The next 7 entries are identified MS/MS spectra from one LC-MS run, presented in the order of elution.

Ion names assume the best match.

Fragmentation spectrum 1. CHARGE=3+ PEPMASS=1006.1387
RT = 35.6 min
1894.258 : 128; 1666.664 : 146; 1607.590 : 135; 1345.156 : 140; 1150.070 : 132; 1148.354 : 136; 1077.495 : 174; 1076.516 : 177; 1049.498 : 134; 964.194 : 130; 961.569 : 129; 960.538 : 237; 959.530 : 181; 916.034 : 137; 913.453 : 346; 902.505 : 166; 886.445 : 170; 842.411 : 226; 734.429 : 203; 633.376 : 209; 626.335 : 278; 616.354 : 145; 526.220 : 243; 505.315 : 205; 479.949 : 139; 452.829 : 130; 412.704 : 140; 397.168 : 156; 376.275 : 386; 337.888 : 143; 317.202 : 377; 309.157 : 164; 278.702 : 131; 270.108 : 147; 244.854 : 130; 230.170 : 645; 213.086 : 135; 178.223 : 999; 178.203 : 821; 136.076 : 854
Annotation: 136.076 imm Y | 230.170 tag ion | 376.275 y1 | 317.202 b1 | 913.453 b7 | 626.335 b4 | 842.411 b6 | 633.376 y3 | 505.315 y2 | 734.429 y4 | 959.530 y7 | 1076.516 b8 | 902.505 y6 | 270.108 int(DGP) | 616.354 y3-17
Proposed peptide: [+229.1629]-SPPDSEAYYGETDSDVDGPATQEK[+229.1629]
How sure: probable
Runners-up: nothing close
Formula: C123[13C]8H196N28[15N]2O51; Precursor mass error: +2.2 ppm; Precursor neutral mass: 3015.394 Da

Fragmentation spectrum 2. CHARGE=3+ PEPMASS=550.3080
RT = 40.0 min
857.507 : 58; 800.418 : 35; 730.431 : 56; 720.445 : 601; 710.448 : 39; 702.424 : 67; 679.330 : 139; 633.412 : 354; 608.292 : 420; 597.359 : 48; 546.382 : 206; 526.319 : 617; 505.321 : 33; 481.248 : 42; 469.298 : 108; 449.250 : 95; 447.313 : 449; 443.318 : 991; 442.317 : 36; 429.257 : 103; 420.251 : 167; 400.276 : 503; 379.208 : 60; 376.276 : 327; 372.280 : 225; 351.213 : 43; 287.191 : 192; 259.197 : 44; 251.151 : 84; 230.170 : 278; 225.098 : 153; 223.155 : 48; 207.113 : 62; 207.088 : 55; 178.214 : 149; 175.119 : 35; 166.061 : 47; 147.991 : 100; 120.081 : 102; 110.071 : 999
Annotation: 110.071 imm H | 720.445 y5 | 400.276 b2 | 447.313 y2 | 608.292 b4 | 633.412 y4 | 376.276 y1 | 230.170 tag ion | 372.280 a2 | 546.382 y3 | 287.191 b1 | 420.251 y6-18^2 | 225.098 int(HS) | 679.330 b5 | 429.257 y6^2 | 251.151 int(IH) | 379.208 int(GAIH) | 857.507 y6 | 207.088 int(HS-18) | 223.155 int(IH-28) | 259.197 a1
Proposed peptide: [+229.1629]-GLC[+47.9847]GAIHSSVAK[+229.1629]
How sure: probable
Runners-up: nothing close
Formula: C64[13C]8H123N17[15N]2O22S; Precursor mass error: +0.1 ppm; Precursor neutral mass: 1647.902 Da

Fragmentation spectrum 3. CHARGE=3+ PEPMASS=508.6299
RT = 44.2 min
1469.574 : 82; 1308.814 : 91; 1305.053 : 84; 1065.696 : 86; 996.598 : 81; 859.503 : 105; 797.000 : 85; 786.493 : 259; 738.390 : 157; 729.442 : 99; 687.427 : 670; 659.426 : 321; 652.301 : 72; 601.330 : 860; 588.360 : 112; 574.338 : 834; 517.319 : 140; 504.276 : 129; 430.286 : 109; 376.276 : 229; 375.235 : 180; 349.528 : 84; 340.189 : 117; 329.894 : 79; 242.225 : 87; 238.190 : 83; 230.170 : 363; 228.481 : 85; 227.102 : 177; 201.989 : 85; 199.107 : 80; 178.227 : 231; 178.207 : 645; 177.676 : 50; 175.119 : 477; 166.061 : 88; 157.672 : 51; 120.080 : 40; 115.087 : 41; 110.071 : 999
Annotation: 110.071 imm H | 601.330 y5 | 574.338 b4 | 687.427 b5 | 175.119 y1 | 230.170 tag ion | 659.426 a5 | 786.493 b6 | 375.235 y3 | 227.102 int(PE) | 738.390 y6 | 517.319 b3 | 504.276 y4 | 340.189 int(PEL) | 430.286 b2 | 199.107 int(PE-28)
Proposed peptide: [+229.1629]-SLSGIVHPELSR
How sure: secure
Runners-up: nothing close
Formula: C64[13C]4H115N18[15N]O20; Precursor mass error: +0.6 ppm; Precursor neutral mass: 1522.868 Da; Termini: one end was not made by the enzyme

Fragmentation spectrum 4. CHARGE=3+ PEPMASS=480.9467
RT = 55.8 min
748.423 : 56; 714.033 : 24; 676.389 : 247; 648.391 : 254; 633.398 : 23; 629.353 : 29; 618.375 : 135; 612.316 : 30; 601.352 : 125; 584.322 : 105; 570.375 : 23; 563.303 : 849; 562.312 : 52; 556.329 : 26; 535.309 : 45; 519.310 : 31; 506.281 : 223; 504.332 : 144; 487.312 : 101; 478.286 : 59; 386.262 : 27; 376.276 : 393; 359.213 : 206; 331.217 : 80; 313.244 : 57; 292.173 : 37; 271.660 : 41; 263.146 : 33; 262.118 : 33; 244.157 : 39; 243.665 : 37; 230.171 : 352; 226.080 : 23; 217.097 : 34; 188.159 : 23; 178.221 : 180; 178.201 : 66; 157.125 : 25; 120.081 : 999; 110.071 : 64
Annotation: 120.081 imm F | 563.303 b3 | 376.276 y1 | 230.171 tag ion | 648.391 a4 | 676.389 b4 | 506.281 b2 | 359.213 b1 | 504.332 y2 | 618.375 y3 | 601.352 y3-17 | 487.312 y2-17 | 331.217 a1 | 478.286 a2 | 748.423 y4-17 | 535.309 a3 | 244.157 y2-17^2 | 262.118 int(FN)
Proposed peptide: [+229.1629]-EFGIFNQK[+229.1629]
How sure: secure
Runners-up: nothing close
Formula: C62[13C]8H107N13[15N]2O17; Precursor mass error: +0.3 ppm; Precursor neutral mass: 1439.818 Da; Termini: one end was not made by the enzyme

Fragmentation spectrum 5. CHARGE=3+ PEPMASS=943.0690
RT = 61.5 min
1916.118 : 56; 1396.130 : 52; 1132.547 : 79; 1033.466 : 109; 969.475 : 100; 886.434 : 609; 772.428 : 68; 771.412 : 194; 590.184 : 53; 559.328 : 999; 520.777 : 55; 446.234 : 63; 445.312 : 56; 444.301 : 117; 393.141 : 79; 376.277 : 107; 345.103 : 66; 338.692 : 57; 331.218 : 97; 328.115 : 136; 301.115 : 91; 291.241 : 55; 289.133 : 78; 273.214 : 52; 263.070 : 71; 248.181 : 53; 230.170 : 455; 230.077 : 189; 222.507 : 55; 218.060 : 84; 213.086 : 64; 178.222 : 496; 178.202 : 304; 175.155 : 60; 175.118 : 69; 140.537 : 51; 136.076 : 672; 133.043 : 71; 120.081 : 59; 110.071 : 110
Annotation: 559.328 b3 | 136.076 imm Y | 886.434 b6 | 230.170 tag ion | 771.412 b5 | 230.077 int(DN) | 328.115 int(DPD) | 444.301 b2 | 1033.466 b7 | 969.475 b7-64 | 331.218 b1 | 301.115 int(DNA) | 218.060 int(C[+57.0215]G) | 1132.547 b8 | 393.141 y3-18 | 133.043 imm C(cam) | 263.070 int(DM[+15.9949]) | 345.103 int(DND) | 213.086 int(DP)
Proposed peptide: [+229.1629]-TLDPDDM[+15.9949]VYC[+57.0215]GVYDNALDNDNY
How sure: probable
Runners-up: nothing close
Formula: C117[13C]4H176N27[15N]O46S2; Precursor mass error: +0.4 ppm; Precursor neutral mass: 2826.185 Da; Termini: one end was not made by the enzyme

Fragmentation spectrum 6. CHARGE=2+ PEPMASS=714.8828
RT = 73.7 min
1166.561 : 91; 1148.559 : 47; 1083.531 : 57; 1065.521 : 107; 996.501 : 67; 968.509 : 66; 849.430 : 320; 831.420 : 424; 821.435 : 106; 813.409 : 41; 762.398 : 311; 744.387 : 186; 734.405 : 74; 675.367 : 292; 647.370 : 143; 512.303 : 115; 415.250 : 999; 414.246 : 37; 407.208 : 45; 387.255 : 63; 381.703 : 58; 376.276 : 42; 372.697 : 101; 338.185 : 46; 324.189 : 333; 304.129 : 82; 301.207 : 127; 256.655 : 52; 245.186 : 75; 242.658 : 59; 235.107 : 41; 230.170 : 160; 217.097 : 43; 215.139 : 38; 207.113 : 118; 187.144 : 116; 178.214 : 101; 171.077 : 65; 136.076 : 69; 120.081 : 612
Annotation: 415.250 b2 | 120.081 imm F | 831.420 b6-18 | 849.430 b6 | 762.398 b5 | 675.367 b4 | 744.387 b5-18 | 230.170 tag ion | 647.370 a4 | 301.207 b1 | 207.113 int(SF-28) | 187.144 int(TL-28) | 512.303 b3 | 1065.521 b8-18 | 821.435 a6 | 1166.561 b9-18 | 245.186 y2 | 734.405 a5 | 136.076 imm Y | 996.501 b7 | 968.509 a7 | 387.255 a2 | 1083.531 b8 | 217.097 int(SF-18) | 235.107 int(SF) | 215.139 int(TL)
Proposed peptide: [+229.1629]-ANPYSSFSTLL
How sure: secure
Runners-up: nothing close
Formula: C63[13C]4H102N13[15N]O20; Precursor mass error: +0.8 ppm; Precursor neutral mass: 1427.751 Da; Termini: one end was not made by the enzyme

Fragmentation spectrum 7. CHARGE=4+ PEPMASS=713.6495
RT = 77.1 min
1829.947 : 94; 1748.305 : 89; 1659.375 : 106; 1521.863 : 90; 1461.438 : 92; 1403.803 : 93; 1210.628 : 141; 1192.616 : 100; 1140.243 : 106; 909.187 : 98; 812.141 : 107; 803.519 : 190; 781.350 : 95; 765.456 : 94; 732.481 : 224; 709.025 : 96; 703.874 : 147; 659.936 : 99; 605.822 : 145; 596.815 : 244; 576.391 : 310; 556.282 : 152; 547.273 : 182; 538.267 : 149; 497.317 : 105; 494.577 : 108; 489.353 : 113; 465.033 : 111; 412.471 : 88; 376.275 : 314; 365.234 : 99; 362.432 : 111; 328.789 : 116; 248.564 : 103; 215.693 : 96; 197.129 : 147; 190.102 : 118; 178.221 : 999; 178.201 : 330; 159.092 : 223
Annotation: 376.275 y1 | 576.391 y3 | 596.815 b10-18^2 | 732.481 y5 | 159.092 imm W | 803.519 y6 | 547.273 b9-18^2 | 556.282 b9^2 | 197.129 int(VP) | 703.874 b12^2 | 605.822 b10^2 | 1210.628 b10 | 489.353 y2 | 1192.616 b10-18
Proposed peptide: [+229.1629]-VLGEHGDSSVPVWSGVNVAGVSLK[+229.1629]
How sure: probable
Runners-up: nothing close
Formula: C122[13C]8H209N31[15N]2O38; Precursor mass error: +1.5 ppm; Precursor neutral mass: 2850.569 Da; Termini: one end was not made by the enzyme

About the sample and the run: This one is from Mus musculus. Recorded for this sample: run type: fraction series; material: tibialis anterior muscle. enzyme=trypsin. Mass spectrometer: LTQ Orbitrap Elite. Fragmentation method: HCD.